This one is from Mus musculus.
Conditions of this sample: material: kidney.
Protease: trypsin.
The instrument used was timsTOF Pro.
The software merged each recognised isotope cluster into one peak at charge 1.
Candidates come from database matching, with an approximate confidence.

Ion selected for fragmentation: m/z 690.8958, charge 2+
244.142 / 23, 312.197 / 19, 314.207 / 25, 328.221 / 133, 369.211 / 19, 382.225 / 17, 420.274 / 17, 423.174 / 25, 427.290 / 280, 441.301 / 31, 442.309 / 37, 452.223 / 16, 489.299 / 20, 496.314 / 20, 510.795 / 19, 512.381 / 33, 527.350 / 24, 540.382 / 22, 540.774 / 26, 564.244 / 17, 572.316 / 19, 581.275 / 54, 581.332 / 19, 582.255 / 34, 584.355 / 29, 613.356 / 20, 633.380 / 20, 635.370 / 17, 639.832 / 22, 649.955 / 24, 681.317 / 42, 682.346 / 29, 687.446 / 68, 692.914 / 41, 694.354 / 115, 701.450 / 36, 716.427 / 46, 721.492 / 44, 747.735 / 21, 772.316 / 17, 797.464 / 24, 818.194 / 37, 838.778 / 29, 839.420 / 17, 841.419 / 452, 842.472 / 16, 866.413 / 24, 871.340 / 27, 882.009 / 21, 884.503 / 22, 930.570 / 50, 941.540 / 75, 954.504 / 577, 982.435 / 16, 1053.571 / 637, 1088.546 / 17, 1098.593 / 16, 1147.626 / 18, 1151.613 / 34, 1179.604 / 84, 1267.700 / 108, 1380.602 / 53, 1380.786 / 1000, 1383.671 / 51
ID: LK[hydroxyisobutyryl]VIFLENYR, probability 90%
Modifications: hydroxyisobutyrylation on K2; Precursor mass error: -3.1 ppm; Share of listed intensity explained: 71%; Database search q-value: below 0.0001; Neutral mass: 1379.777 Da
Annotated peaks:
- y3, 452.22
- y4, 581.28
- y5, 694.35
- y6, 841.42
- y7, 954.50
- y8, 1053.57
- y9, 1267.70
- b2, 328.22
- b3, 427.29
- b4, 540.38
- b5, 687.45
- y4-NH3, 564.24
- a4, 512.38
- parent, 1380.79
- internal K[hydroxyisobutyryl]V, 314.21